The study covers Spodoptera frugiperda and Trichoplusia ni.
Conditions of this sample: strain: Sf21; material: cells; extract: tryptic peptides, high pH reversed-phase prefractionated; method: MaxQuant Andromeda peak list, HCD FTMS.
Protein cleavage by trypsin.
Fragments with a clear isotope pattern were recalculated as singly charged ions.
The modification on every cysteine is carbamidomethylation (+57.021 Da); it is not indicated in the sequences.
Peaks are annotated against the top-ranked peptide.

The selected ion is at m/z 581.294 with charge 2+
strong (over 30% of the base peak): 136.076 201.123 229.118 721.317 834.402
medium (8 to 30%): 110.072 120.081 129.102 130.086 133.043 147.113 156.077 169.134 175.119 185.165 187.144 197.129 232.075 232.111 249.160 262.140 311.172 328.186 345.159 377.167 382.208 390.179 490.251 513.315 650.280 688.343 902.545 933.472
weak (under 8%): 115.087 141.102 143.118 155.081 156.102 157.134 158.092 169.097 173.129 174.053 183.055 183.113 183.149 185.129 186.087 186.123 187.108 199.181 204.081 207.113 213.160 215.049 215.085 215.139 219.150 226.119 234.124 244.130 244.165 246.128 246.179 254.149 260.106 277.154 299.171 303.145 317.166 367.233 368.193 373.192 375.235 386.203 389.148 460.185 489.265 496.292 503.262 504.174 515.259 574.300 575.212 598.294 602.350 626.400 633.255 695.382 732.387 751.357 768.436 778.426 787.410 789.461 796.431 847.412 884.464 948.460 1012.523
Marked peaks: a2 (201.123), b2 (229.118), y6 (721.317), y7 (834.402), y5 (650.280), y2 (262.140), b3 (328.186), y3 (377.167), y1 (147.113), y1-H2O (129.102), internal LAC (345.159), y4 (490.251), y8 (933.472), C(cam) immonium (133.043), y1-NH3 (130.086), internal CLD (389.148), internal CLDD (504.174), internal ACLD (460.185), y2-H2O (244.130), y5-NH3 (633.255)
Leading candidate: DLVLACLDDK 99%
Molecular formula: C49H84N12O18S; Calculated monoisotopic mass: 1160.5747 Da; Bond coverage: 8 of 9; Measured neutral mass: 1160.573 Da; Order taken from the database: D1-L2